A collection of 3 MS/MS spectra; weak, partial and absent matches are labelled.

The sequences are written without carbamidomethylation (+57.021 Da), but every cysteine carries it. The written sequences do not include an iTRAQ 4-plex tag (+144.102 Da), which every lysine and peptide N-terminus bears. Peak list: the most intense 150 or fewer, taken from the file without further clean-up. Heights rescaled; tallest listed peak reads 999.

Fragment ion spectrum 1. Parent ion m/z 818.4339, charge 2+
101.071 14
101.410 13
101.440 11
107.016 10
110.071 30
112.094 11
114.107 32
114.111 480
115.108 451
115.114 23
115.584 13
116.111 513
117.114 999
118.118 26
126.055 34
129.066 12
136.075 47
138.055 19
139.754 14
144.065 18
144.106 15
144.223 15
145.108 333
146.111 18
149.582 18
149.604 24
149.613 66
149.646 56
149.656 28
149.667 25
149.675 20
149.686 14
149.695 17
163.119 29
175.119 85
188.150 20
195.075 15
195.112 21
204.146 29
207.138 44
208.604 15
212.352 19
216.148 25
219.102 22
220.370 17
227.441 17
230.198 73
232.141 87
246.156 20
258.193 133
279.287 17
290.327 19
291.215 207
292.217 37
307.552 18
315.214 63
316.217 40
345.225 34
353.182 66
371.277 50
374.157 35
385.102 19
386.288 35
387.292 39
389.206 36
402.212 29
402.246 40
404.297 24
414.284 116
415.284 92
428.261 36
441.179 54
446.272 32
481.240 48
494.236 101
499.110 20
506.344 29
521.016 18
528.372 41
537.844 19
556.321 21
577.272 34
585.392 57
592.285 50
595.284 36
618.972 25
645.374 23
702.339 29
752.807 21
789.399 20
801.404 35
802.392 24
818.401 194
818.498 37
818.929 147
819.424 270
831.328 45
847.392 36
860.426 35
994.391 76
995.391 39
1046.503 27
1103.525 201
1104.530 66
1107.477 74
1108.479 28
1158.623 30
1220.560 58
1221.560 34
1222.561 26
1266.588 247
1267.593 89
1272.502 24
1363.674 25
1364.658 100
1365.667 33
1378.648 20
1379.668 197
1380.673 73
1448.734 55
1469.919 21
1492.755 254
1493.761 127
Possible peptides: no confident match
Measured neutral mass: 1634.853 Da

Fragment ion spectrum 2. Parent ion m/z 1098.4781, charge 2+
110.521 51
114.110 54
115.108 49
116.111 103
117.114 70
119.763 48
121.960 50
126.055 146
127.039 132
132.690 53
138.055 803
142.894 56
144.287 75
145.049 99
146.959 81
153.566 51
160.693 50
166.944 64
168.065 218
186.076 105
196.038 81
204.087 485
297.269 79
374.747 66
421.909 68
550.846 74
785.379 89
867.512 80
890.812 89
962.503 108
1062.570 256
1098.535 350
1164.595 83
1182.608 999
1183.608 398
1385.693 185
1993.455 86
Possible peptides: not identified
Measured neutral mass: 2194.942 Da

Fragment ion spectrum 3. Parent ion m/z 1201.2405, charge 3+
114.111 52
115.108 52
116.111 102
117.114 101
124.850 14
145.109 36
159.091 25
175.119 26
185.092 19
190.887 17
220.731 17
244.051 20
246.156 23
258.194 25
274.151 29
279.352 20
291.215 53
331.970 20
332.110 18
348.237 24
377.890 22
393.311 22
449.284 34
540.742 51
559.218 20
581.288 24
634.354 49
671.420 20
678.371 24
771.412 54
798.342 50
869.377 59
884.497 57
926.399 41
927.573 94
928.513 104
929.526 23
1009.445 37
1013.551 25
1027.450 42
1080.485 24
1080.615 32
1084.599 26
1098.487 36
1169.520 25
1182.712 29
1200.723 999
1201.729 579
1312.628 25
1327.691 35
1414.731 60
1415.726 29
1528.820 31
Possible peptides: no confident match
Measured neutral mass: 3600.700 Da

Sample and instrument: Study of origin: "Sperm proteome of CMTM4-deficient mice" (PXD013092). This one is from Mus musculus. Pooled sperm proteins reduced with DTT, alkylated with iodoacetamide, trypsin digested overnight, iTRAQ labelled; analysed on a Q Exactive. Conditions of this sample: material: sperm; itraq mix: Cmtm4 knockout and wild type. Enzyme used for proteolysis: trypsin. MS/MS acquired on Q Exactive.